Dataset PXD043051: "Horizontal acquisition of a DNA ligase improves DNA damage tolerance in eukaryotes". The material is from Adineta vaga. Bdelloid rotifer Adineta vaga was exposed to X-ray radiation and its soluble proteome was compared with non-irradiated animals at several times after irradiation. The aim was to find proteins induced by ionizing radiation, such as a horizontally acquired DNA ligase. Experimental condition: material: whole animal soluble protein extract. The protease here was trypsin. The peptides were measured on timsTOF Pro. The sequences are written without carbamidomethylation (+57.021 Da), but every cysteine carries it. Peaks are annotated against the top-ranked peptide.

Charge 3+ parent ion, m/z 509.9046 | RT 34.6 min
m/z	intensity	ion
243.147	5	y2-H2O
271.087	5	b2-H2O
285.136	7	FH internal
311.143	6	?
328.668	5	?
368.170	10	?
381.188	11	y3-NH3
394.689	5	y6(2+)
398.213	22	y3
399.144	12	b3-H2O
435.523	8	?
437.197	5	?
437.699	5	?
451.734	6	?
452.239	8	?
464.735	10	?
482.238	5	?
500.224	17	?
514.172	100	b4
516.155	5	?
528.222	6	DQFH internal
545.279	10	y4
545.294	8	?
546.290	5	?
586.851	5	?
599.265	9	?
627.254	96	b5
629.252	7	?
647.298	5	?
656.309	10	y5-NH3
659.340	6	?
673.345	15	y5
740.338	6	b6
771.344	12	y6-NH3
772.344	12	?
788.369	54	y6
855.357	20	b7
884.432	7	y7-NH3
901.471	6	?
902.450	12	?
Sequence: QCQD[Dehydrated]IIDQFHNK
Match probability: 80%
Precursor neutral mass: 1526.692 Da